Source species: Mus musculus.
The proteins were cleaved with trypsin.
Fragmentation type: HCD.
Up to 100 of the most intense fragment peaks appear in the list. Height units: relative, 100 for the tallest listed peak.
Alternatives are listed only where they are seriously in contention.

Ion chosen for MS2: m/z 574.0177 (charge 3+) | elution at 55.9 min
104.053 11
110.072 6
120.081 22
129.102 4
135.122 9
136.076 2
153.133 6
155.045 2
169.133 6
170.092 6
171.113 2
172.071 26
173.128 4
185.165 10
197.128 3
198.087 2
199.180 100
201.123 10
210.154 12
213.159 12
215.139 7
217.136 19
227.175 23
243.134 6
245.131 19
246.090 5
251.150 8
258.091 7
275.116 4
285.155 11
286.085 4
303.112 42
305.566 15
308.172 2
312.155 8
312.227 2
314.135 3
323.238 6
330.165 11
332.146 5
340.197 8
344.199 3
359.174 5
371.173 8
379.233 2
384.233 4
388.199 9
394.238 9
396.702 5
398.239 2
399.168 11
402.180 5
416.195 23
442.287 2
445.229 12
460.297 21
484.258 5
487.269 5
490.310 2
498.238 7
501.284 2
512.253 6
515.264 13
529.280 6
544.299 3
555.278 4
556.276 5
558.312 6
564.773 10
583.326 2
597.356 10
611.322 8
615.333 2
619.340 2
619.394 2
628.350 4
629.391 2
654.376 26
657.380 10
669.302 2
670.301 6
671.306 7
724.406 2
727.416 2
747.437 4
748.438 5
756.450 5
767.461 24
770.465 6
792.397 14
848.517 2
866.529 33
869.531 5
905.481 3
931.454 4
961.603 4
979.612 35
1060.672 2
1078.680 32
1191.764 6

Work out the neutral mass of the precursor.
Evaluating 3 × (m/z − 1.00728) gives 1719.031 Da.

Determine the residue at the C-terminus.
K, that is, lysine.

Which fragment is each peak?
153.133 = y(1) +K[Label:13C(6)] | 210.154 = y(2) +G | 323.238 = y(3) +L | 460.297 = y(4) +H | 597.356 = y(5) +H | 654.376 = y(6) +G | 767.461 = y(7) +L | 384.233 = y(7)++ | 866.529 = y(8) +V | 979.612 = y(9) +I | 490.310 = y(9)++ | 1078.680 = y(10) +V | 1191.764 = y(11) +I | 747.437 = y(14)++ +GNM | 227.175 = b(2) +LL | 398.239 = b(4) +GN | 529.280 = b(5) +M | 135.122 = y(1)-H2O | 442.287 = y(4)-H2O | 512.253 = b(5)-NH3 | 724.406 = b(7)-NH3 | 199.180 = a(2) | 501.284 = a(5) | 171.113 = int LG | 172.071 = int GN | 185.165 = int IV-CO | 213.159 = int IV | 217.136 = int MI-CO | 245.131 = int MI | 246.090 = int NM | 251.150 = int HL | 285.155 = int LGN | 303.112 = int GNM | 308.172 = int LGH | 312.227 = int VIV | 332.146 = int GHH | 344.199 = int MIV | 359.174 = int NMI | 416.195 = int LGNM | 445.229 = int LGHH | 104.053 = imm M | 110.072 = imm H

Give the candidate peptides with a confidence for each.
LLGNMIVIVLGHHLGK[Label:13C(6)], almost certain

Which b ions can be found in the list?
b2, b4 and b5.